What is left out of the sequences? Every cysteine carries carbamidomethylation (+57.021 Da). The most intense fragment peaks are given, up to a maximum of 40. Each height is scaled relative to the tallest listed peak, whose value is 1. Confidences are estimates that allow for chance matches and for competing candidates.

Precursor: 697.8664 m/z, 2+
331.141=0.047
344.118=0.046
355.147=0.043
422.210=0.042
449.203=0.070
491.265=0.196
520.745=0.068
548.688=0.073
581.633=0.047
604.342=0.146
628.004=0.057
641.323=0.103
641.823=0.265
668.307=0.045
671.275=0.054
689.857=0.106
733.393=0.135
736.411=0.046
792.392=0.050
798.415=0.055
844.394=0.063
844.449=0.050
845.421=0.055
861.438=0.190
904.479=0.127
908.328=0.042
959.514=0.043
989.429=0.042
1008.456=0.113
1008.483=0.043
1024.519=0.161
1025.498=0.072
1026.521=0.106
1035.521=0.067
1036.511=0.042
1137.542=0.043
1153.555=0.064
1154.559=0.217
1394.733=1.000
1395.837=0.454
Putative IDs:
1) LKEYQELMNVK | 99%
Monoisotopic mass: 1393.7275 Da; Share of listed intensity explained: 43%; Backbone bonds with an ion: 7 of 10; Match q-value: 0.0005; Measured neutral mass: 1393.718 Da
Fragment annotation: 1394.733 (prec); 491.265 (y4); 1024.519 (y8); 604.342 (y5); 733.393 (y6); 904.479 (b7); 641.323 (y10²⁺); 1035.521 (b8); 1153.555 (y9)

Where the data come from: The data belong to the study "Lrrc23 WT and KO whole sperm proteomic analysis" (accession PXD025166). The sample was taken from Mus musculus. Experimental condition: material: sperm; genotype: Lrrc23 knockout; extract: urea lysate, trypsin digest. Proteolysis: trypsin. Data were collected on timsTOF Pro.